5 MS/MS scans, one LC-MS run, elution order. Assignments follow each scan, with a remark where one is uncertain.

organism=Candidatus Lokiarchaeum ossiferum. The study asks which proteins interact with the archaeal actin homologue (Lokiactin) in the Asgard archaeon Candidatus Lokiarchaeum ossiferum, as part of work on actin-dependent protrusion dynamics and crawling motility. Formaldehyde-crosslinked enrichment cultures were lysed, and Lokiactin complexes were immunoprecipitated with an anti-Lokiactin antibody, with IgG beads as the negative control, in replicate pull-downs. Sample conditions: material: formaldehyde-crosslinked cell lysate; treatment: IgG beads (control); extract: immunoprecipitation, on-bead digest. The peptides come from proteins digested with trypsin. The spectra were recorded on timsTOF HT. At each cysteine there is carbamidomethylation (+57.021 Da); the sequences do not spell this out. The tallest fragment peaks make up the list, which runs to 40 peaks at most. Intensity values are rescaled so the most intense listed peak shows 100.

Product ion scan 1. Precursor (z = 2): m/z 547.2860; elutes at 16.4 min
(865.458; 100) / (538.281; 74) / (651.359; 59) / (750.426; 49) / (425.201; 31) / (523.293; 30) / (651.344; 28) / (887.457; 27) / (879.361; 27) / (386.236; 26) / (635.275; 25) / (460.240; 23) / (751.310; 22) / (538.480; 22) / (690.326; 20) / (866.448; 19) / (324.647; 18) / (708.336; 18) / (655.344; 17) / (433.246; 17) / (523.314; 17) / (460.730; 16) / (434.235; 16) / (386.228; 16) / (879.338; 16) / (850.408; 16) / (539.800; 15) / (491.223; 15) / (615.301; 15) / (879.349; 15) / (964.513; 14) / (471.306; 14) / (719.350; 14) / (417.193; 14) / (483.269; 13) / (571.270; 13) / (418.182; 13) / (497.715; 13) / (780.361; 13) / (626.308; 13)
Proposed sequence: EVDVQHPAAK (confidence 0.99)
Intensity explained: 46%
From protein: Thermosome subunit alpha (NEF87_003649, A0ABY6HV21)
Protein's organism: Candidatus Lokiarchaeum
Residues the ladder does not order: P7-K10
Interpreted peaks: y4 = 386.236; b4-H2O = 425.201; y5 = 523.293; prec-H2O++ = 538.281; b5 = 571.270; y6 = 651.359; b6-H2O = 690.326; b6 = 708.336; y7 = 750.426; y8 = 865.458; y9 = 964.513

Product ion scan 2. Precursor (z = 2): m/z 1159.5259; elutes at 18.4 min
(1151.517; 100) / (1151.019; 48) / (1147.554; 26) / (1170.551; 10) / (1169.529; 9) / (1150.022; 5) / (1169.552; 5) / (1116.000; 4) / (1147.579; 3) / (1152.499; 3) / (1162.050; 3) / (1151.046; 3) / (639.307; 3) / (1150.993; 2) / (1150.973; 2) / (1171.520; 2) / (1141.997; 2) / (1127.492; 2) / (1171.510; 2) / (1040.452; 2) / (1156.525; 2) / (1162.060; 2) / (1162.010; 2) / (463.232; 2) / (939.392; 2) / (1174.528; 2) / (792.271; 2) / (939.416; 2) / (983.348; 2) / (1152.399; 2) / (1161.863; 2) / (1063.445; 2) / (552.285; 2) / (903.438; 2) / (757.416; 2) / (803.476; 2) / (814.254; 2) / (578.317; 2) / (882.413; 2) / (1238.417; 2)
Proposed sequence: no confident match

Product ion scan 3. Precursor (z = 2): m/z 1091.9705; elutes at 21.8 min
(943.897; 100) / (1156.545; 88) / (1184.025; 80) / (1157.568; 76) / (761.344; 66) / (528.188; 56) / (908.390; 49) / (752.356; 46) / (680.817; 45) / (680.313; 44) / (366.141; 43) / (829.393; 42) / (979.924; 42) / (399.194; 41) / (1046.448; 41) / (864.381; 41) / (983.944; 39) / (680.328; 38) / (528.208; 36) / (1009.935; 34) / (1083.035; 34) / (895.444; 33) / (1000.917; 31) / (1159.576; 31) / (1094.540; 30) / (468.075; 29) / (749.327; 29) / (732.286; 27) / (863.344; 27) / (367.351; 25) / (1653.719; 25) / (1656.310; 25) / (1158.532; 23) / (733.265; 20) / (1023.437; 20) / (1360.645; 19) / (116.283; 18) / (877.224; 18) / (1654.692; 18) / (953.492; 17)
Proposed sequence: no reliable match

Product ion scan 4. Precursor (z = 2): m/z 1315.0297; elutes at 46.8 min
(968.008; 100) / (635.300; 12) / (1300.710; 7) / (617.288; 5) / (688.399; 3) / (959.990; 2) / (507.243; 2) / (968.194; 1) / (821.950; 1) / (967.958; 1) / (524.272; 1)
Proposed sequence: unassigned

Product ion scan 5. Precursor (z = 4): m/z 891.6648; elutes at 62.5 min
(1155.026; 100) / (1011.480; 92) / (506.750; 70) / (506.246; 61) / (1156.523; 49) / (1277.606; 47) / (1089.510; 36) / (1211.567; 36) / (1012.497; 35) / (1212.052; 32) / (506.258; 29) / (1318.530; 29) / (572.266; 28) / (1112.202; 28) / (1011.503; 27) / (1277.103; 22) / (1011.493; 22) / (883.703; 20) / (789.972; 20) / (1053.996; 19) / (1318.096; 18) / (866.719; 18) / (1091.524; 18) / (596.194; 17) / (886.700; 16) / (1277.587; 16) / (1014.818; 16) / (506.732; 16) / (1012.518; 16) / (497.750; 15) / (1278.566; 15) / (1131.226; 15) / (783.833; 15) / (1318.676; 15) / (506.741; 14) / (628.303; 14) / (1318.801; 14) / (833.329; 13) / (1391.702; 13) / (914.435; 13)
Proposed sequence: TEEWPHIWVDGDRPIMSGAMIMPQTYAEFR (confidence 0.60)
Interpreted peaks: y8++ = 506.246; y10++ = 628.303; y7 = 914.435; y8 = 1011.493; b26+++ = 1014.818; b18++ = 1053.996; b19++ = 1089.510; b20++ = 1155.026; b21++ = 1211.567; b22++ = 1277.103; b22++ isotope = 1277.606